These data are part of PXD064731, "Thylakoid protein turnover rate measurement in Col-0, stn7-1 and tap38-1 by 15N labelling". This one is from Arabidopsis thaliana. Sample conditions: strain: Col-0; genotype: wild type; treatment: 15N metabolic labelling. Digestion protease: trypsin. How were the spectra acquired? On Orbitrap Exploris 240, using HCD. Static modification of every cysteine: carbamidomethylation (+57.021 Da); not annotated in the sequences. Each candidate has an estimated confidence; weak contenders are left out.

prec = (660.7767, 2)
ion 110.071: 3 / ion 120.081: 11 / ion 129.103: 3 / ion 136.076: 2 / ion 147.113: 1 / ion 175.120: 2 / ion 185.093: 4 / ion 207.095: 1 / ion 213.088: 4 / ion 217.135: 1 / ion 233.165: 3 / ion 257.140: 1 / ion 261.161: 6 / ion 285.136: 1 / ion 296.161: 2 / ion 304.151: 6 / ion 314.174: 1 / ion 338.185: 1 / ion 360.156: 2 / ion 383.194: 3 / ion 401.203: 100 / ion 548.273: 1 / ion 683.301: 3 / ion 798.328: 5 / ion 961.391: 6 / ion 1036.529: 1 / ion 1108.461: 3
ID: DPFYDSEEYR, confident
Mass error: +6.2 ppm
Explained intensity: 25%
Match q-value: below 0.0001
Peak annotations: 120.08 = Imm-F, 136.08 = Imm-Y, 175.12 = y1, 185.09 = a2, 213.09 = b2, 338.19 = y2, 360.16 = b3, 683.30 = y5, 798.33 = y6, 961.39 = y7, 1108.46 = y8